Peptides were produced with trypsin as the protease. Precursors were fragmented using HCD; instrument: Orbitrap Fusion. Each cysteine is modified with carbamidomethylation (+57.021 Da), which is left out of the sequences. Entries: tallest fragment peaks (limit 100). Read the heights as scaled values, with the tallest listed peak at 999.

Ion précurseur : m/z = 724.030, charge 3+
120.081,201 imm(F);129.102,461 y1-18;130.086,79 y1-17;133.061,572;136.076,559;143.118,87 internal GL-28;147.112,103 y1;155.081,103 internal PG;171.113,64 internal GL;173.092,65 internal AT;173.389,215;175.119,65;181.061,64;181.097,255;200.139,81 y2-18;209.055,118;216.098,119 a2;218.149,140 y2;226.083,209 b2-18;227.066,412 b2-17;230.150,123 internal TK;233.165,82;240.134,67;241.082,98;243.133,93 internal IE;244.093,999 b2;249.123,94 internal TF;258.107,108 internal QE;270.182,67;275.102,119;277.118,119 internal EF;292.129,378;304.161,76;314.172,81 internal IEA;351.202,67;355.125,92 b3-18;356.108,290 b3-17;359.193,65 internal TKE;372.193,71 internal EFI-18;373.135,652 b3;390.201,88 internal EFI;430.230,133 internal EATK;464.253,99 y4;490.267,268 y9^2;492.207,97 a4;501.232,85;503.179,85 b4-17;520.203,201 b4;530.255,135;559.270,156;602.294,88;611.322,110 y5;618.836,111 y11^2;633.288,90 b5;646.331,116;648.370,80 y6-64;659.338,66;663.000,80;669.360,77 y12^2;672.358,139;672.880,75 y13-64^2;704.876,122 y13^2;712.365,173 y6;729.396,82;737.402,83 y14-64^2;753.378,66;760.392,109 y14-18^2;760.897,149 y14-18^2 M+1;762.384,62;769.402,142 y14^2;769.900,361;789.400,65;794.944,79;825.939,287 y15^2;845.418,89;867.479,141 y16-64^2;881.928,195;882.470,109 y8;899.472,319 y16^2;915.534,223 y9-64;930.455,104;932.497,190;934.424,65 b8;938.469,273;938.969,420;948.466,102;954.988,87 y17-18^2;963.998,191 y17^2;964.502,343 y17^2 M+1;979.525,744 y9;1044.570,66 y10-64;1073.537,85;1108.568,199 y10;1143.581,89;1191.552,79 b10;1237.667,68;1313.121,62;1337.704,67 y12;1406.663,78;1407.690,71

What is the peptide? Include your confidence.
DQEFIEATKEPGLTFM(+15.99)VAK (confidence 0.99)

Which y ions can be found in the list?
y1, y2, y4, y5, y6, y8, y9, y10, y11, y12, y13, y14, y15, y16 and y17.

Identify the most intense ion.
m/z 244.093 corresponds to b2, i.e. the first 2 residues (DQ), charge 1+.